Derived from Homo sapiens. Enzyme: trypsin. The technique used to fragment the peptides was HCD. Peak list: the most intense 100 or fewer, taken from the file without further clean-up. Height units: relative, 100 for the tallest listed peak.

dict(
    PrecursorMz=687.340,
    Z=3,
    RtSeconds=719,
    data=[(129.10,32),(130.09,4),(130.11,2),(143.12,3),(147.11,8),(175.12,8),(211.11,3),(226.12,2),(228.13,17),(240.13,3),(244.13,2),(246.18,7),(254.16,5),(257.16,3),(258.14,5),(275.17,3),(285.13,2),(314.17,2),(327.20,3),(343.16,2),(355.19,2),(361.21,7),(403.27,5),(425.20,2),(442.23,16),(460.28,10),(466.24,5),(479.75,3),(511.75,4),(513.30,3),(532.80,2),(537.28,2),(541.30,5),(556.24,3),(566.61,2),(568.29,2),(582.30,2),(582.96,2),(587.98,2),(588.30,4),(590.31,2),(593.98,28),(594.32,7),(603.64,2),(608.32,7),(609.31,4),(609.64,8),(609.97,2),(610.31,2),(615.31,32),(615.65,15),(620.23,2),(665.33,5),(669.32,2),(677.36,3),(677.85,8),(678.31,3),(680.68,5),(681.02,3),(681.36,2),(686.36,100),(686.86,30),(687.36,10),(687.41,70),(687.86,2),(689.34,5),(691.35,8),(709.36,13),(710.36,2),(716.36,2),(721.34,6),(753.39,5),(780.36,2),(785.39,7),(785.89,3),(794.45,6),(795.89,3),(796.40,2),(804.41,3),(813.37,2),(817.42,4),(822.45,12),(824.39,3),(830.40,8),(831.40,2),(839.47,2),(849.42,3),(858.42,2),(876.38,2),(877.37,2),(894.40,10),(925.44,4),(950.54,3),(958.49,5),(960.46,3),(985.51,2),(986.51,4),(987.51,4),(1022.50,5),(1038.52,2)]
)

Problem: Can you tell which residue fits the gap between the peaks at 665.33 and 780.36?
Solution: A gap of 115.03 fits aspartate (D), residue mass 115.03.

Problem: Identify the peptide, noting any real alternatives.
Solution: TDPRPDAATIKNDM[+15.9949]DKQK (very high)

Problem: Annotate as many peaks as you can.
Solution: 129.10 y1-H2O, 130.09 y1-NH3, 130.11 y1-H2O M+1, 147.11 y1, 257.16 y2-H2O, 258.14 y2-NH3, 275.17 y2, 403.27 y3, 479.75 y8-CH4SO^2, 511.75 y8^2, 568.29 y9^2, 582.96 y15^3, 615.31 y16^3, 615.65 y16^3 M+1, 665.33 y5, 689.34 b13-H2O^2, 716.36 y6-CH4SO, 780.36 y6, 795.89 y14^2, 796.40 a8, 824.39 b8, 830.40 y7-CH4SO, 831.40 y7-CH4SO M+1, 876.38 y7-H2O, 877.37 y7-NH3, 894.40 y7, 925.44 b9, 958.49 y8-CH4SO, 1022.50 y8, 1038.52 b10